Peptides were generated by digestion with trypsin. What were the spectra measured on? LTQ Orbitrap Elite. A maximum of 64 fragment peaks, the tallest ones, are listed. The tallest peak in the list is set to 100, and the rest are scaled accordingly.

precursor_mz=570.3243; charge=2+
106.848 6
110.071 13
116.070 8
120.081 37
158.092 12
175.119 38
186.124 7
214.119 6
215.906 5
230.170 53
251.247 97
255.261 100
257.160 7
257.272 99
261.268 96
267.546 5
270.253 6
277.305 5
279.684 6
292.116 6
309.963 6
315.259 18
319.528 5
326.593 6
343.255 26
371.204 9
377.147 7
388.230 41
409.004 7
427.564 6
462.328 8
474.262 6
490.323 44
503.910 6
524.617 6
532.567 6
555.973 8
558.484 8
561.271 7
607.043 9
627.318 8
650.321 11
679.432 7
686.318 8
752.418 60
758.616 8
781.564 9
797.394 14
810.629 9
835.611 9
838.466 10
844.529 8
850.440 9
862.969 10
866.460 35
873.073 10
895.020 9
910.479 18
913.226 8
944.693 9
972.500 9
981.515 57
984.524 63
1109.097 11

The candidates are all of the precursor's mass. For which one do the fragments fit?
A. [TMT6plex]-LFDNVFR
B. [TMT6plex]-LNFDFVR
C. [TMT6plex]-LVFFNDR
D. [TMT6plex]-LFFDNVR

Best fit: D
The matched b and y ions number 5 for A, 4 for B, 3 for C and 8 for D.

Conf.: 95%
Peaks accounted for: 120.081 (imm F), 158.092 (y1-NH3+), 175.119 (y1+), 230.170 (whole tag), 257.160 (y2-NH3+), 315.259 (a1+), 343.255 (b1+), 371.204 (y3-NH3+), 377.147 (internal FDN), 388.230 (y3+), 462.328 (a2+), 490.323 (b2+), 650.321 (y5+), 752.418 (b4+), 797.394 (y6+), 838.466 (a5+), 866.460 (b5+)